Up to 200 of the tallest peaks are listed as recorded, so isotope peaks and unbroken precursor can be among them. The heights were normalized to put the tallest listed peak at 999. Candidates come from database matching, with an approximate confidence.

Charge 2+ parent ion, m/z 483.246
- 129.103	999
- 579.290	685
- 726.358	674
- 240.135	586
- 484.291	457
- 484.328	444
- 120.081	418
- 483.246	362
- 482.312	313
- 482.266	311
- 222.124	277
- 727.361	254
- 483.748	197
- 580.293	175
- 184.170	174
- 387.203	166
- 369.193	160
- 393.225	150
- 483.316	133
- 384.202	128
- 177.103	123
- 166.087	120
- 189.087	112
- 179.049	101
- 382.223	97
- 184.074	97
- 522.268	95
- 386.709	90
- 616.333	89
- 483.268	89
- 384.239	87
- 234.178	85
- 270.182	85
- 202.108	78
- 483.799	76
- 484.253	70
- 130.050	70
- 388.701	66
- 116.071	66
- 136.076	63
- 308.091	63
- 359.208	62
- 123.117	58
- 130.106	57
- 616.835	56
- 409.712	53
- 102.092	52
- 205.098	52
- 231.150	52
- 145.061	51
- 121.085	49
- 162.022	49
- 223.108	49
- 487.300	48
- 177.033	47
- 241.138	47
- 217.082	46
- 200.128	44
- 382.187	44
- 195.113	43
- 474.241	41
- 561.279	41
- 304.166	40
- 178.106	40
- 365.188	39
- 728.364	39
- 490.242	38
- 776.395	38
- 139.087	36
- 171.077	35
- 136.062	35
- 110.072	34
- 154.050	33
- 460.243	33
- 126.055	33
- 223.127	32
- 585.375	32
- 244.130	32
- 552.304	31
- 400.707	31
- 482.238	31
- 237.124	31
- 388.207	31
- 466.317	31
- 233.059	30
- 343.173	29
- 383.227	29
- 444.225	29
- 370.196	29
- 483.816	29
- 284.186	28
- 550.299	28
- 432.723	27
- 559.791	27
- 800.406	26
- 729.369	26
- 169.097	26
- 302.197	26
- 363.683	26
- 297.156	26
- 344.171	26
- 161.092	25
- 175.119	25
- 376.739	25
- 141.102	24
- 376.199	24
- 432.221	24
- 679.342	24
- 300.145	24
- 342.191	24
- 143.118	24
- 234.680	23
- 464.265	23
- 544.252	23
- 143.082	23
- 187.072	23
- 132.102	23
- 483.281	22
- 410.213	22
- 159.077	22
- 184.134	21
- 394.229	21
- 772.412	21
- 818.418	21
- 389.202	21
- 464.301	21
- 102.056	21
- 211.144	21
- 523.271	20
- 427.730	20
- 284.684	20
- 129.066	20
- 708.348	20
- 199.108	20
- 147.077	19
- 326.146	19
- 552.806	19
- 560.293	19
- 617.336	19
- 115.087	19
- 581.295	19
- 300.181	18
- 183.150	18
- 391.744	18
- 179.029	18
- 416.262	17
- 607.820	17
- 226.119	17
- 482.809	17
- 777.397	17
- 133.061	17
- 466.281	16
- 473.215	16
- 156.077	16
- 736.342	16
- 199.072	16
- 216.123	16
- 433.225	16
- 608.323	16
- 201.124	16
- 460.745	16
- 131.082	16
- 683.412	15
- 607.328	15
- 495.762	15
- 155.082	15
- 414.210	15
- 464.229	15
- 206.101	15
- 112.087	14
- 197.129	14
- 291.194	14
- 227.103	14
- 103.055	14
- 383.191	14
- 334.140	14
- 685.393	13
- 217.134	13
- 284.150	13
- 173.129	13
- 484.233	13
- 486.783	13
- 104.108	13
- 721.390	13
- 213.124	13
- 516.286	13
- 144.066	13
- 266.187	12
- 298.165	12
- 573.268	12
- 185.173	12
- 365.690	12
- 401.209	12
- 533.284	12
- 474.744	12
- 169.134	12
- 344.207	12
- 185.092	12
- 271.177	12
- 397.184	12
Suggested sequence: [-17.0265]-QKFGERAF
Assignment confidence: almost certain, 99%
Other possibilities: none found
Modifications: cyclisation to pyroglutamate on the N-terminus
Molecular formula: C45H64N12O12
Observed mass: 964.477 Da
Order not fixed by the main ion series: none
Peak annotations:
y1 +F	166.087
y2 +A	237.124
y3 +R	393.225
y4 +E	522.268
y5 +G	579.290
y6 +F	726.358
y6(2+)	363.683
y7(2+) +K	427.730
b2 +[-17.0265]-QK	240.135
b3 +F	387.203
b4 +G	444.225
b5 +E	573.268
b6(2+) +R	365.188
b7 +A	800.406
b7(2+)	400.707
y3-NH3	376.199
y5-H2O	561.279
y6-H2O	708.348
b2-H2O	222.124
b2-NH3	223.108
b3-H2O	369.193
a3	359.208
a7	772.412
prec-H2O(2+)	474.241
prec(2+)	483.246
internal GE-CO	159.077
internal FG-CO	177.103
internal GE	187.072
internal FG	205.098
internal FGE	334.140
internal GER	343.173
internal GERA	414.210
internal FGER	490.242
imm. E	102.056
imm. R-NH3	112.087
imm. F	120.081
imm. F 13C	121.085
internal FG-CO 13C	178.106
internal FG 13C	206.101
b2-H2O 13C	223.127
b2 13C	241.138
b6(2+) 13C	365.690
b3-H2O 13C	370.196
b3 13C	388.207
y3 13C	394.229
b7(2+) 13C	401.209
prec-H2O(2+) 13C	474.744
y4 13C	523.271
y5 13C	580.293
y5 13C2	581.295
y6 13C	727.361
y6 13C2	728.364
y6 13C3	729.369

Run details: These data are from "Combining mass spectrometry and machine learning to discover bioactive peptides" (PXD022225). The sample analysed here came from Mus musculus. The peptides were not produced by a protease digestion step. The fragments were produced by HCD.